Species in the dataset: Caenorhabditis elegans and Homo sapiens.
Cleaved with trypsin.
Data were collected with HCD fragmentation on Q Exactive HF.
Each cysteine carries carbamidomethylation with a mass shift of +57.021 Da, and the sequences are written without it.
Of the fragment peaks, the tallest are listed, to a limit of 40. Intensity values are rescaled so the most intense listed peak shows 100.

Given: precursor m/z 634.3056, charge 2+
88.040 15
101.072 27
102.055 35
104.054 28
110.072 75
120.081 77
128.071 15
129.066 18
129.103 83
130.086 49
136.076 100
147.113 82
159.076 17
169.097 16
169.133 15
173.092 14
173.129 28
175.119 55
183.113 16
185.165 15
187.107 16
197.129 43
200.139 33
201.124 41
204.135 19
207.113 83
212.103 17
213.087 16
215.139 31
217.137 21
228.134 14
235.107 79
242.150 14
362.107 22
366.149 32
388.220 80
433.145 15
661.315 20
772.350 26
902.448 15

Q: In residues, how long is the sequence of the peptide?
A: Residues: 12.

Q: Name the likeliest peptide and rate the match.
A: SFMIQTGDPSGK
Assignment confidence: 0.99

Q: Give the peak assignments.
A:
mz,ion
147.113,y1+ +K
204.135,y2+ +G
388.220,y4+ +PS
661.315,y7+ +TGD
235.107,b2+ +SF
366.149,b3+ +M
129.103,y1-H2O+
130.086,y1-NH3+
187.107,y2-NH3+
772.350,y8-NH3+
207.113,a2+
159.076,internal TG
213.087,internal DP
242.150,internal IQ
88.040,imm D
101.072,imm Q
104.054,imm M
120.081,imm F

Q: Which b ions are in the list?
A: b2 and b3.